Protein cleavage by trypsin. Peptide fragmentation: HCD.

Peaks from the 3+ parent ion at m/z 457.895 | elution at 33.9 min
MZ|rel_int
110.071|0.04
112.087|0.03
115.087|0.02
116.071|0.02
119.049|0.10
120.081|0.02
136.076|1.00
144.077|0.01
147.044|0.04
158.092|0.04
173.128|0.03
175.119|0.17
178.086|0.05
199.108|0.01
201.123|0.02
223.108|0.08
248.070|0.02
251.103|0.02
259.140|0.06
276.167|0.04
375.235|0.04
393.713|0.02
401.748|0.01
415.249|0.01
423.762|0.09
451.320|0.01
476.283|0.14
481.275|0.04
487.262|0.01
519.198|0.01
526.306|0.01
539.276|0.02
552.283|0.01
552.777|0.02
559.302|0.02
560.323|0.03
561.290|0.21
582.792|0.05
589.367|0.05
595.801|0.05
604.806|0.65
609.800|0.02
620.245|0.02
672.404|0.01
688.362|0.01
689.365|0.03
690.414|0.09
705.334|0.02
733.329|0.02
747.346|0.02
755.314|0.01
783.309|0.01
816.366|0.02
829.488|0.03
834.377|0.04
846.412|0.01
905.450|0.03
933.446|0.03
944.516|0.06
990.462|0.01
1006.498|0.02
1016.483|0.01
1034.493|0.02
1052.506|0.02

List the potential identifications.
YSC(+57.02)DRTITVTR
Confidence: very strong

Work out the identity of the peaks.
y1 = 175.119; y2 = 276.167; y3 = 375.235; y4 = 476.283; y5 = 589.367; y6 = 690.414; y7^2 = 423.762; y8^2 = 481.275; y9^2 = 561.290; y10^2 = 604.806; b2 = 251.103; b6 = 783.309; y1-NH3 = 158.092; y2-NH3 = 259.140; y6-H2O = 672.404; y7-NH3 = 829.488; y7-NH3^2 = 415.249; y8-NH3 = 944.516; y9-H2O^2 = 552.283; y9-NH3^2 = 552.777; y10-H2O^2 = 595.801; a2 = 223.108; a6 = 755.314; int(TV-CO) = 173.128; int(TV) = 201.123; int(SC(+57.02)) = 248.070; int(SC(+57.02)DR) = 519.198; immonium R-NH3 = 112.087; immonium Y = 136.076